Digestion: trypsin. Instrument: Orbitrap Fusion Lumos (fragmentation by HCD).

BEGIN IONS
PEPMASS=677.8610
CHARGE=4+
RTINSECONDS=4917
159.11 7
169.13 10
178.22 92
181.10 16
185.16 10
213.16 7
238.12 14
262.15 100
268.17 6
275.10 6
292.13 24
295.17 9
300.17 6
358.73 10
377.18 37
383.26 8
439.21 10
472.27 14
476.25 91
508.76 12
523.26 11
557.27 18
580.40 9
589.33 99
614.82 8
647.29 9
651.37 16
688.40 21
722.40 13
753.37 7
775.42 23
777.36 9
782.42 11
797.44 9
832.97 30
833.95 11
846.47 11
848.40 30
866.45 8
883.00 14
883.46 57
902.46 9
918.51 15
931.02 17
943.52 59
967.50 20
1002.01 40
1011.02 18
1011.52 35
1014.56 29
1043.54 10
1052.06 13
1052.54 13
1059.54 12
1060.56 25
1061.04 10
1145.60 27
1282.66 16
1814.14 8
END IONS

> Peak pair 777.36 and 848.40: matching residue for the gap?
The two peaks differ by 71.04; this matches alanine (A), residue mass 71.04.

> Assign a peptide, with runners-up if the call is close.
YQGK[+114.0429]ADAPVALVVHMAPASVLVDSR
Posterior probability: 99%

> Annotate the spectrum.
int. LV-CO = 185.16 | int. LV = 213.16 | y2 = 262.15 | int. APV = 268.17 | b2-NH3 = 275.10 | b2 = 292.13 | y5^2 = 295.17 | int. GK[+114.0429] = 300.17 | y3 = 377.18 | int. VHMA = 439.21 | y9^2 = 472.27 | y4 = 476.25 | y5 = 589.33 | b11^2 = 614.82 | y6 = 688.40 | y7 = 775.42 | b6 = 777.36 | b14^2 = 782.42 | y15^2 = 797.44 | y16^2 = 832.97 | y8 = 846.47 | b7 = 848.40 | b16^2 = 883.46 | y18^2 = 931.02 | y9 = 943.52 | b18^2 = 967.50 | b19-H2O^2 = 1002.01 | b19^2 = 1011.02 | b19^2 M+1 = 1011.52 | y10 = 1014.56 | b20^2 = 1060.56 | y11 = 1145.60 | y12 = 1282.66

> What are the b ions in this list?
b2, b6, b7, b11, b14, b16, b18, b19 and b20.